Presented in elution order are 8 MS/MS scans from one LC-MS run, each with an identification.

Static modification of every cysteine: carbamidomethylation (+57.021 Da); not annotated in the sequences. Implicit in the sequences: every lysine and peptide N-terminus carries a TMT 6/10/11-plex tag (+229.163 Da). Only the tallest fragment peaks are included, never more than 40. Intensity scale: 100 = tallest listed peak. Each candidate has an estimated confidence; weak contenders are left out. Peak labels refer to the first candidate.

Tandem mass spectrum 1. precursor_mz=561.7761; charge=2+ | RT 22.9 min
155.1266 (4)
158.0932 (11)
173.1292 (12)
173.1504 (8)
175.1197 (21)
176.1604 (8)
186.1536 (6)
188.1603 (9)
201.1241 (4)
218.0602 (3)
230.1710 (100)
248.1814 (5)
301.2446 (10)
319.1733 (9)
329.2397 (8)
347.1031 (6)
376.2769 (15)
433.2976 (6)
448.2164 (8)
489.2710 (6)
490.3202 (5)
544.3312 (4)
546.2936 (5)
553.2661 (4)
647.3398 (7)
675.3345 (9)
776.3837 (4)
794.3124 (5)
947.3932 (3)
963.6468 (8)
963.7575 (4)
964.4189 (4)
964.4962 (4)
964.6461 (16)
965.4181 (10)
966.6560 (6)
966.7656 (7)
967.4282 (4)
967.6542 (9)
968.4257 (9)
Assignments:
175.1197: y1
319.1733: y3
448.2164: y4
794.3124: y7
329.2397: b1
489.2710: b2
546.2936: b3
675.3345: b4
158.0932: y1-NH3
301.2446: a1
647.3398: a4
553.2661: prec-NH3++
347.1031: int(CGE)
230.1710: tag ion
Peptide: VCGEEGSR - high
Formula: C41[13C]4H76N13[15N]O17S
Monoisotopic mass: 1121.5338 Da
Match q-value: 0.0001
Protein: Epidermal growth factor receptor kinase substrate 8-like protein 2 (Eps8l2, Q99K30)
Residues whose order the peaks leave open: G6-S7

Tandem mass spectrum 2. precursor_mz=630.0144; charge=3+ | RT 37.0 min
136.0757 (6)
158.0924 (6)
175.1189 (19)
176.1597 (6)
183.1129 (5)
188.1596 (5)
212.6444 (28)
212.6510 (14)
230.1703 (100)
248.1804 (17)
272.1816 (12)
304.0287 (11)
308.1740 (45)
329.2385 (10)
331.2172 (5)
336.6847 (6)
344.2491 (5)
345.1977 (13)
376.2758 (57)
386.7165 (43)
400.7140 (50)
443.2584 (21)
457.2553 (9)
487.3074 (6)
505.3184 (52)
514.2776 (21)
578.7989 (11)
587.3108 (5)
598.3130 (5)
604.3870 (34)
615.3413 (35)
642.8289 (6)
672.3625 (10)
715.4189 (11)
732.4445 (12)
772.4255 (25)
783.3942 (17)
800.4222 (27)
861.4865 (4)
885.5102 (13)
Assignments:
376.2758: y1
505.3184: y2
604.3870: y3
732.4445: y4
861.4865: y5
615.3413: b4
308.1740: b4++
672.3625: b5
336.6847: b5++
800.4222: b6
400.7140: b6++
457.2553: b7++
514.2776: b8++
578.7989: b9++
642.8289: b10++
487.3074: y2-H2O
715.4189: y4-NH3
598.3130: b4-NH3
783.3942: b6-NH3
772.4255: a6
230.1703: tag ion
Peptide: RGGDGQINEQVEK - high
Formula: C73[13C]8H136N22[15N]2O27
Monoisotopic mass: 1887.0216 Da
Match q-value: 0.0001
Protein: Peroxisomal membrane protein PEX14 (Pex14, Q9R0A0)
Residues whose order the peaks leave open: R1-D4

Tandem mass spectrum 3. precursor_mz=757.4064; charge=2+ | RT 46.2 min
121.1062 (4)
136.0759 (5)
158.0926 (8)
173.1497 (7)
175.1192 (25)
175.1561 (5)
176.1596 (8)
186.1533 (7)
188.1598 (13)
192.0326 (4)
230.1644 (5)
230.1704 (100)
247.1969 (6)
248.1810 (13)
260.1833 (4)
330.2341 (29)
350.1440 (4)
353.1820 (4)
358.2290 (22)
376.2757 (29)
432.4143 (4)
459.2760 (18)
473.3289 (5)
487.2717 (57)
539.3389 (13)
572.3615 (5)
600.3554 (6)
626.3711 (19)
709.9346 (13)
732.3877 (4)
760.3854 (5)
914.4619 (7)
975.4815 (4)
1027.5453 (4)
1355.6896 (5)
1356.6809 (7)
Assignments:
376.2757: y1
539.3389: y2
626.3711: y3
914.4619: y5
1027.5453: y6
358.2290: b1
487.2717: b2
600.3554: b3
760.3854: b4
975.4815: b6
330.2341: a1
459.2760: a2
572.3615: a3
732.3877: a4
136.0759: imm(Y)
230.1704: tag ion
Peptide: QEICQSYK - high
Formula: C60[13C]8H110N14[15N]2O20S
Monoisotopic mass: 1512.8012 Da
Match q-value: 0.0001
Protein: Annexin (Anxa6, Q99JX6)
Residues whose order the peaks leave open: none

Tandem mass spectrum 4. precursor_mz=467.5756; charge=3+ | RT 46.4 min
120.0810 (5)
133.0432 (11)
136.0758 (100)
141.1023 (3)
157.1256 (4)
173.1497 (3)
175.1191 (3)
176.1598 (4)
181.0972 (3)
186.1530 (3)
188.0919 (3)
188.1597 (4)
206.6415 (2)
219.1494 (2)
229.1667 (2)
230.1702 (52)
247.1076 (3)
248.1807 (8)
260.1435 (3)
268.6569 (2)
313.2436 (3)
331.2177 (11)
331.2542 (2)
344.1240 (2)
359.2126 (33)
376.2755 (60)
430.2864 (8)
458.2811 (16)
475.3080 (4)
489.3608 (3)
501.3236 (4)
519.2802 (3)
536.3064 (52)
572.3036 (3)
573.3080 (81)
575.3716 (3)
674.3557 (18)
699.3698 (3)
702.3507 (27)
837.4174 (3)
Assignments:
376.2755: y1
536.3064: y2
268.6569: y2++
699.3698: y3
359.2126: b1
458.2811: b2
573.3080: b3
702.3507: b4
519.2802: y2-NH3
260.1435: y2-NH3++
331.2177: a1
430.2864: a2
674.3557: a4
133.0432: imm(C(cam))
136.0758: imm(Y)
230.1702: tag ion
Peptide: EVDEYCK - high
Formula: C55[13C]8H99N11[15N]2O20S
Monoisotopic mass: 1399.7059 Da
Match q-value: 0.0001
Protein: Sorbitol dehydrogenase (Sord, Q64442)
Residues whose order the peaks leave open: none

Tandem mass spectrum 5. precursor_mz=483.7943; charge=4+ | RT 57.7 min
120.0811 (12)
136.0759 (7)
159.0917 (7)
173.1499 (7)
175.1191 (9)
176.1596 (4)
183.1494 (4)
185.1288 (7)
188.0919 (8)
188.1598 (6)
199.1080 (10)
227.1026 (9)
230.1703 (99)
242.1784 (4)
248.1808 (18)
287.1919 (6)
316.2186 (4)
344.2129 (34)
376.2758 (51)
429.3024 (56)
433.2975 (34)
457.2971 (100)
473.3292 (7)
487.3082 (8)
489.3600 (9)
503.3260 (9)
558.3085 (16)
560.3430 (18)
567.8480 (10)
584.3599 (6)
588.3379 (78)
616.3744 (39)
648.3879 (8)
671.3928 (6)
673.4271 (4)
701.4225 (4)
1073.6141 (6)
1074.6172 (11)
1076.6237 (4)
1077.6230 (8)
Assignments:
376.2758: y1
433.2975: y2
648.3879: y4
503.3260: y5++
567.8480: y6++
616.3744: y7++
287.1919: b1
344.2129: b2
457.2971: b3
588.3379: b4
701.4225: b5
316.2186: a2
429.3024: a3
560.3430: a4
673.4271: a5
199.1080: int(PE-CO)
227.1026: int(PE)
487.3082: int(EK)
584.3599: int(PEK)
671.3928: int(PEKS)
230.1703: tag ion
Peptide: GGIMLPEKSQGK - high
Formula: C77[13C]12H153N18[15N]3O23S
Monoisotopic mass: 1931.1483 Da
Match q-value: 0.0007
Residues whose order the peaks leave open: S9-Q10

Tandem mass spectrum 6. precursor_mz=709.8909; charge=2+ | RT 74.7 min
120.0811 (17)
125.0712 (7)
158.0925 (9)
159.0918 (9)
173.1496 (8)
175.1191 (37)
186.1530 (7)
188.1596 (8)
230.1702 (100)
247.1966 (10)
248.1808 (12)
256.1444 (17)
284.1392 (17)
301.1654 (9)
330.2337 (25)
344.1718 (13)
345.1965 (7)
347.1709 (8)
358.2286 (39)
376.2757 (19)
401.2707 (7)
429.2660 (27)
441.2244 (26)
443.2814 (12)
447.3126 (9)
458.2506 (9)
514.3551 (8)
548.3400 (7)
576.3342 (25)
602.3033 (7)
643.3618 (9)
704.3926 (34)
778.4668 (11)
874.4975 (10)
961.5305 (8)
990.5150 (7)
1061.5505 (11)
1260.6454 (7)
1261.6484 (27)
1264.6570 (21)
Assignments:
175.1191: y1
458.2506: y3
602.3033: y5
990.5150: y8
1061.5505: y9
358.2286: b1
429.2660: b2
576.3342: b3
704.3926: b4
874.4975: b6
961.5305: b7
158.0925: y1-NH3
344.1718: y2-NH3
441.2244: y3-NH3
330.2337: a1
401.2707: a2
548.3400: a3
256.1444: int(PW-CO)
284.1392: int(PW)
347.1709: int(AFQ)
120.0811: imm(F)
159.0918: imm(W)
230.1702: tag ion
Peptide: QAFQIGSPWR - high
Formula: C63[13C]4H100N17[15N]O16
Monoisotopic mass: 1417.7669 Da
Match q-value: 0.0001
Residues whose order the peaks leave open: P8-W9

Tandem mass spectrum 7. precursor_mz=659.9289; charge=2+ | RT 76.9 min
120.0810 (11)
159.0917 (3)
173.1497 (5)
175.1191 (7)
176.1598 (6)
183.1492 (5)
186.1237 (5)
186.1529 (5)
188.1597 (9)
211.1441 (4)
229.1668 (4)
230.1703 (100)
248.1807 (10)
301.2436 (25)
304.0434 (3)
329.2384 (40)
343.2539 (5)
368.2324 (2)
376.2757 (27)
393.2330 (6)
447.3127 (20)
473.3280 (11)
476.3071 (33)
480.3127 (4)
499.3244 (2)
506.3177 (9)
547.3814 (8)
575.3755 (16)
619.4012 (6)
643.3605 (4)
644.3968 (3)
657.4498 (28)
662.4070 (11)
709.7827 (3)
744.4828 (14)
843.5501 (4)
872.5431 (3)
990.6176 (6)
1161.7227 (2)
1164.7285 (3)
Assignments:
376.2757: y1
447.3127: y2
657.4498: y4
744.4828: y5
843.5501: y6
990.6176: y7
329.2384: b1
476.3071: b2
575.3755: b3
662.4070: b4
872.5431: b6
644.3968: b4-H2O
301.2436: a1
547.3814: a3
183.1492: int(PL-CO)
211.1441: int(PL)
120.0810: imm(F)
230.1703: tag ion
Peptide: VFVSPLAK - high
Formula: C58[13C]8H109N11[15N]2O14
Monoisotopic mass: 1317.8426 Da
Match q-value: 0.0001
Protein: Dihydrolipoyllysine-residue acetyltransferase component of pyruvate dehydrogenase complex, mitochondrial (Dlat, Q8BMF4)
Residues whose order the peaks leave open: P5-L6

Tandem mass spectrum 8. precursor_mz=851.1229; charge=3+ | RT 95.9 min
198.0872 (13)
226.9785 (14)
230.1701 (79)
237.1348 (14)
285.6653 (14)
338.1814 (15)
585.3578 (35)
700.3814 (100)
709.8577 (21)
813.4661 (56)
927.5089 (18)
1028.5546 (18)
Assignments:
585.3578: b3
700.3814: b4
813.4661: b5
927.5089: b6
1028.5546: b7
237.1348: int(HV)
338.1814: int(THV)
230.1701: tag ion
Peptide: NLQDINTLEVAGDIQLTHVQT - fairly high
Formula: C107[13C]4H184N29[15N]O38
Monoisotopic mass: 2550.3492 Da
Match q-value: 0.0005
Protein: Galectin-9 (Lgals9, O08573)
Residues whose order the peaks leave open: N1-Q3, L8-T21

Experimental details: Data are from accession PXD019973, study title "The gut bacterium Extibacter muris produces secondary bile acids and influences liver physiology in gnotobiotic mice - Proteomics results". The biological source of the sample is Mus musculus. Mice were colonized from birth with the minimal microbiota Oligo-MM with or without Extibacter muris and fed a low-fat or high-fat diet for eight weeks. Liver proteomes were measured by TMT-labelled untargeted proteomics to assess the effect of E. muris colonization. Experimental condition: material: liver. Cleaved with trypsin. These spectra were measured on Q Exactive HF.